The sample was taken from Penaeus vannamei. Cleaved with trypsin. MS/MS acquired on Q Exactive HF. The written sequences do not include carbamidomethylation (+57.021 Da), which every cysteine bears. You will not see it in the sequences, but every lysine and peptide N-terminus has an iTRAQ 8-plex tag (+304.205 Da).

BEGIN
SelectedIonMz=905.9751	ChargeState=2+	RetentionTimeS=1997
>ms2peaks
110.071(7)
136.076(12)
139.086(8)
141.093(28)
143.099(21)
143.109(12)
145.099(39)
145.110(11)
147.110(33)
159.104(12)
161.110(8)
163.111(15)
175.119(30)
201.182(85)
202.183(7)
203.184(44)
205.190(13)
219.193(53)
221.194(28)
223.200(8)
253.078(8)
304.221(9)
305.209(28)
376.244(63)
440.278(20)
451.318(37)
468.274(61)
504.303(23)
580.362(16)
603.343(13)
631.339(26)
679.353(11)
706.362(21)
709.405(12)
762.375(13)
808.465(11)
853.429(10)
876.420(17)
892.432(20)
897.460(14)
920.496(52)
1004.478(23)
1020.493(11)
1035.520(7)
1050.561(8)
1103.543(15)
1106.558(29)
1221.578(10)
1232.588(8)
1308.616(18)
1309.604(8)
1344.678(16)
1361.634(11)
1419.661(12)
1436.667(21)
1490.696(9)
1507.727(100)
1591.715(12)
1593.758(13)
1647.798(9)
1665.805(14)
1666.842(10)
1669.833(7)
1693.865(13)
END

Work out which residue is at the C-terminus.
R, arginine.

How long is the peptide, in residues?
A total of 13 residues.

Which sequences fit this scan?
AQSDANQINNLYR
Certainty: 0.98
Runners-up: none

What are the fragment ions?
{"136.076": "imm. Y", "175.119": "y1", "305.209": "cleaved tag", "376.244": "b1", "504.303": "b2", "679.353": "y5", "706.362": "b4", "897.460": "precursor-NH3++", "920.496": "y7"}

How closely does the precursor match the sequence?
By calculation the m/z is 905.9711, which means an error of +4.4 ppm.